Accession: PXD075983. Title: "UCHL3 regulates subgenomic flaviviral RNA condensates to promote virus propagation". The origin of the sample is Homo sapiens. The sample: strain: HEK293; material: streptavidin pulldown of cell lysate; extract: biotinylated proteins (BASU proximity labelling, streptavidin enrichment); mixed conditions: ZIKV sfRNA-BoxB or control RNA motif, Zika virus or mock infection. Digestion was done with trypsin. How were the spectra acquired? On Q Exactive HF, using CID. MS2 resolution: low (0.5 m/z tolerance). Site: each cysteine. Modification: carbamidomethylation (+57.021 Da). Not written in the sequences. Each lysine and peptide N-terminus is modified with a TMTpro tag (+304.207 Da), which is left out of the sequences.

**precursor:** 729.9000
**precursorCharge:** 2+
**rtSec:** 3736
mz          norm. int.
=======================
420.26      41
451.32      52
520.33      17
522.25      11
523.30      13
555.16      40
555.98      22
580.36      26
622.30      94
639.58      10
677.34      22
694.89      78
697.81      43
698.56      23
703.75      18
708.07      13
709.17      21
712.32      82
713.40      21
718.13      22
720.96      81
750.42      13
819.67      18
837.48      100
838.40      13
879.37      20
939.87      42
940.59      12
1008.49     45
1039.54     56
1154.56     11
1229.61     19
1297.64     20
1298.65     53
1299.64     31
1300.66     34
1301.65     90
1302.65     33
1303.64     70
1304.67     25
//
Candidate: DSDSGLEK (confidence 99%)
Error: -0.3 ppm
Intensity explained: 38%
Cleavages seen: 5 of 7
Protein match: Myeloid leukemia factor 1 (MLF1, P58340)
Position in protein: 146-153
Neutral mass: 1457.785 Da
Residues whose order the peaks leave open: S2-D3, G5-L6
Assignments:
451.32 → y1+
580.36 → y2+
750.42 → y4+
837.48 → y5+
1039.54 → y7+
520.33 → y7++
420.26 → b1+
622.30 → b3+
879.37 → b6+
1008.49 → b7+
720.96 → precursor-H2O++
838.40 → y5+ isotope